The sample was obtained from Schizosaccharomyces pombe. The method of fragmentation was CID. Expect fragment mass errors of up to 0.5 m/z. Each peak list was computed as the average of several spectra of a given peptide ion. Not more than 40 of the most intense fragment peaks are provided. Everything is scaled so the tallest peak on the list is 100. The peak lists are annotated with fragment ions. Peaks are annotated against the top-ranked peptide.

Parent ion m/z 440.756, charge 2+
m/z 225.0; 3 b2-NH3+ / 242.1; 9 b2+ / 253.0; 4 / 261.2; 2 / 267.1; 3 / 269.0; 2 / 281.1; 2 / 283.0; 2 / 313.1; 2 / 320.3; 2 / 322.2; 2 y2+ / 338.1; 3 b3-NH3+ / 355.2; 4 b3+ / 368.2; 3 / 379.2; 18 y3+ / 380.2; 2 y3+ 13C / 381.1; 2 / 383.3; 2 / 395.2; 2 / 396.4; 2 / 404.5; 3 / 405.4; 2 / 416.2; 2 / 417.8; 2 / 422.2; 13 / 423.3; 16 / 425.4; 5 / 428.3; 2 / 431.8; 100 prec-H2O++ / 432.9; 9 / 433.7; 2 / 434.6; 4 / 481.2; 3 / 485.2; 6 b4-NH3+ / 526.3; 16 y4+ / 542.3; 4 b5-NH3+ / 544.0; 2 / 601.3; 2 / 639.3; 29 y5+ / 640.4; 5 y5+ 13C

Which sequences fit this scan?
LQLFGFR [very likely, 95%]

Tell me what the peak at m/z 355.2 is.
What appears at m/z 355.2 is b3+, namely the first 3 residues (LQL), charge 1+.

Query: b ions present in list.
b2 and b3.